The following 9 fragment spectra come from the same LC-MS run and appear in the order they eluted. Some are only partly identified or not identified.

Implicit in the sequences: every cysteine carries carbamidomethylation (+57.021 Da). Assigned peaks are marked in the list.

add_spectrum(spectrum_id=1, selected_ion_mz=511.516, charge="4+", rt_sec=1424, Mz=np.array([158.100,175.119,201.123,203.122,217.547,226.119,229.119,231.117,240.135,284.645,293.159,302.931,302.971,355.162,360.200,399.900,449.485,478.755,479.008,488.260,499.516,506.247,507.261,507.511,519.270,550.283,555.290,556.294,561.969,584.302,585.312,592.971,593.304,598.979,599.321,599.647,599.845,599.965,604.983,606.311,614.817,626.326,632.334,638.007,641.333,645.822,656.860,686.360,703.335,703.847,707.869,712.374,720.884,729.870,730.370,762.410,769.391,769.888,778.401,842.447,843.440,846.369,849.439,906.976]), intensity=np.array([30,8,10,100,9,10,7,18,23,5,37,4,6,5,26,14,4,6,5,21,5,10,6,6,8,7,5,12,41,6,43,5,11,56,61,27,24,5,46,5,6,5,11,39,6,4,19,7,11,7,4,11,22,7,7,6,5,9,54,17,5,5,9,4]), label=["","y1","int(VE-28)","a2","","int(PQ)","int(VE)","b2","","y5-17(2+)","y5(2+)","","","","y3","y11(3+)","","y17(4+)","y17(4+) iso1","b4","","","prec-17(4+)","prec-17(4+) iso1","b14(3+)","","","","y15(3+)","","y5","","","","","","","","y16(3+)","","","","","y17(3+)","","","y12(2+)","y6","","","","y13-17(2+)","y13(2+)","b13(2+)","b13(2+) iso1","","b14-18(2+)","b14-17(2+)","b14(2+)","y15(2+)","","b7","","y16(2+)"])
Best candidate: MVEKDQDGGRKLTPQGQR (prob. 0.99)

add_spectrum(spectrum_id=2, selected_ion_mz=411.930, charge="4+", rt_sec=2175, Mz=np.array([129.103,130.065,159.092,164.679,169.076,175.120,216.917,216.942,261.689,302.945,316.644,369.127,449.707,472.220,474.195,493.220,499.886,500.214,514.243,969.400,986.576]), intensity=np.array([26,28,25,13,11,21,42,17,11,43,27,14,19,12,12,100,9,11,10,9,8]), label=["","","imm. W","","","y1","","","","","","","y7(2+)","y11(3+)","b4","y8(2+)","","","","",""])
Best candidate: DDRSWSSRDDYSR (prob. 0.90)

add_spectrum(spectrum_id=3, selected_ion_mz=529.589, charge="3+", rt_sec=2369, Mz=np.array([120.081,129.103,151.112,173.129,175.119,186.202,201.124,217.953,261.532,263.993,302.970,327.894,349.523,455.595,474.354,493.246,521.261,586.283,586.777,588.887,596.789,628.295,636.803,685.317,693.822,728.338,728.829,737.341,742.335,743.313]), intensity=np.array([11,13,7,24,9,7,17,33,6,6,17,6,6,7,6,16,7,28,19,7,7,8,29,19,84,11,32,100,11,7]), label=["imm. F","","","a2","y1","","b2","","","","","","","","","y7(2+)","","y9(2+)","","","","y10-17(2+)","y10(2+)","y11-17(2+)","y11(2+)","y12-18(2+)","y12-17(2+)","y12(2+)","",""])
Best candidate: LSNTGEYESQRFR (prob. 0.99)

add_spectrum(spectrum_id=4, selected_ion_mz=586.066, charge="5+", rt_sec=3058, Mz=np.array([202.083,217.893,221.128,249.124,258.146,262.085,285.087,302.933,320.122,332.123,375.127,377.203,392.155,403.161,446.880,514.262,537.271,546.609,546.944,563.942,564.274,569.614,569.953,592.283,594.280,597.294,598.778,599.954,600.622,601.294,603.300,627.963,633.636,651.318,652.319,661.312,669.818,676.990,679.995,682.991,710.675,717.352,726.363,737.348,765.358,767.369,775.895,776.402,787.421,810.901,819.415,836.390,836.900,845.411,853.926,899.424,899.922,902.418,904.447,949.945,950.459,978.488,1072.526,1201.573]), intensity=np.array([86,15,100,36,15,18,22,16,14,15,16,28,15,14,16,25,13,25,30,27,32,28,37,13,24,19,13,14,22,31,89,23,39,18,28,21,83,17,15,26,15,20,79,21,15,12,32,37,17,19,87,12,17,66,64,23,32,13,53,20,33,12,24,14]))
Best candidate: unidentified

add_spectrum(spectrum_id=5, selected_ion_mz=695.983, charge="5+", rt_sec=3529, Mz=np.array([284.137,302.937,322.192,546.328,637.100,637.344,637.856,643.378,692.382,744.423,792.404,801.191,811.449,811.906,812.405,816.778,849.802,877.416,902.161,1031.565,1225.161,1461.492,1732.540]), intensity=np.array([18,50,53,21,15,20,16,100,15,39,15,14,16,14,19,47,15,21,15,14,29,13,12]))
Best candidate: no peptide assigned

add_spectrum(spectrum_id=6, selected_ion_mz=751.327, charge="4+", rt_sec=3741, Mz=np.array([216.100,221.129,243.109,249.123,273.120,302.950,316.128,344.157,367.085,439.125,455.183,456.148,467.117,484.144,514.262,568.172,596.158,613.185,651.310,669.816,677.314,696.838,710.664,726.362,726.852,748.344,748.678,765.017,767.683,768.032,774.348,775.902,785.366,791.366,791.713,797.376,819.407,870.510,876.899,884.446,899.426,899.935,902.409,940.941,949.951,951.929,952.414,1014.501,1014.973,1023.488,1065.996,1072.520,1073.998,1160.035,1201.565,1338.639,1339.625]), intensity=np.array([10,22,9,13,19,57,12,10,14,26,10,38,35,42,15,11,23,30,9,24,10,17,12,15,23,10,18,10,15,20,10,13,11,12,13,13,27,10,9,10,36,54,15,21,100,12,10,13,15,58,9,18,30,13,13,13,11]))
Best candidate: unknown

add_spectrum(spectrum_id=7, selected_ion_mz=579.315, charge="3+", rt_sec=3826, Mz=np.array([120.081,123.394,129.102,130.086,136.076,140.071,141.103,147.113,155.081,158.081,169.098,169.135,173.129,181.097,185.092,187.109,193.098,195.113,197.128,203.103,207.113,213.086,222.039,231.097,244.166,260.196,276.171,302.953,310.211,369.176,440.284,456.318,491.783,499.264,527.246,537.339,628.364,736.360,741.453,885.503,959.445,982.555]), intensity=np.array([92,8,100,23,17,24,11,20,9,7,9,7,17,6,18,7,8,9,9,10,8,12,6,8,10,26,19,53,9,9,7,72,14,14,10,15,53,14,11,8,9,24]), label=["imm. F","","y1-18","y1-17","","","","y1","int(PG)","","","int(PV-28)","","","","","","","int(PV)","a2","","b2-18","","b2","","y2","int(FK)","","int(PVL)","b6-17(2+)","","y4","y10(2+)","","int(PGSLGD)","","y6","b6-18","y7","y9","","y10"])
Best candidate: ETFFKTPGSLGDPVLK (prob. 0.99)

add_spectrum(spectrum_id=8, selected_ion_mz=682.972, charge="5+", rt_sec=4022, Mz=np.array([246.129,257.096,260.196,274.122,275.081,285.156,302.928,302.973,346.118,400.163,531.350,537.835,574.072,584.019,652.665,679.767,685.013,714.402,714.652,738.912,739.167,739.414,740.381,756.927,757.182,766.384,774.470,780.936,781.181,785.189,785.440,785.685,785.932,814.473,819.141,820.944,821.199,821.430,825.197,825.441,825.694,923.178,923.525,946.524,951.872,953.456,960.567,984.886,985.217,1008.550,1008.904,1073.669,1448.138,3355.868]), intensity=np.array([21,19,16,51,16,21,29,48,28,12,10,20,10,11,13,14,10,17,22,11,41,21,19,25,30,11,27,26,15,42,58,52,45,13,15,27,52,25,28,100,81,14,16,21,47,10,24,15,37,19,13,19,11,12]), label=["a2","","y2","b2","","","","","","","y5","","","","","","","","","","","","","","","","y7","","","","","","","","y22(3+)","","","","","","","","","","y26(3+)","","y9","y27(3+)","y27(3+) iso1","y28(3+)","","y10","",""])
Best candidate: ICNAVSSSHGLDRKTVLEQLELSVKDGTILK (prob. 0.90)

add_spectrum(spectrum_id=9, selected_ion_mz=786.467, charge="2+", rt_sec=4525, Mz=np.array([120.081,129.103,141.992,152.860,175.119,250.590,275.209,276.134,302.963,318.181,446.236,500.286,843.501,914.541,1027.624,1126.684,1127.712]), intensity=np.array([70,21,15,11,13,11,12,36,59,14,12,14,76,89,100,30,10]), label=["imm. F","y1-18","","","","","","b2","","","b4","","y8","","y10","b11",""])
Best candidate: FQAVVALAVGR[Methyl]LADK (prob. 0.85)

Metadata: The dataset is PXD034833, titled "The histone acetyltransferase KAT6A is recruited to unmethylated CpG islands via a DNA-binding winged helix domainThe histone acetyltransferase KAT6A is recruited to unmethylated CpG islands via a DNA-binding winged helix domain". Species sampled: Homo sapiens. Affinity purification–mass spectrometry to identify interaction partners of the histone acetyltransferase KAT6A. FLAG-HA-tagged wild-type KAT6A, a winged helix WH1 KQ-AA DNA-binding mutant and a FLAG-HA-GFP control were stably expressed in HEK293 cells and immunoprecipitated, in biological triplicates. Recorded for this sample: strain: HEK293; material: cells; extract: FLAG immunoprecipitation. Digestion enzyme: trypsin. Precursors were fragmented using HCD; instrument: Q Exactive HF.